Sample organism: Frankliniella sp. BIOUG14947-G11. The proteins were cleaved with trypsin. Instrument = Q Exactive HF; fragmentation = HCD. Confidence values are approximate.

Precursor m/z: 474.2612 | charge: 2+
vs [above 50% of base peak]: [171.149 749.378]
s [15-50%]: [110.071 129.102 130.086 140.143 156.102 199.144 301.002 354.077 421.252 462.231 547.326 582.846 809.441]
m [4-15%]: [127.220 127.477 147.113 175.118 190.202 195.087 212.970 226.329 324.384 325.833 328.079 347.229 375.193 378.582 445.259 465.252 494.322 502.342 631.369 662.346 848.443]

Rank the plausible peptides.
VVSK(+72.02)SAER
ID confidence: high

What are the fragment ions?
171.15 = a2+; 175.12 = y1+; 199.14 = b2+; 375.19 = y3+; 462.23 = y4+; 465.25 = precursor-H2O++; 662.35 = y5+; 749.38 = y6+; 848.44 = y7+

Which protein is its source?
Dystonin isoform X1 (LOC113206569, A0A9C6U306, Frankliniella occidentalis), residues 4210 to 4217; the same sequence is also encoded elsewhere (other genes: 1).

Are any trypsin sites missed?
None present.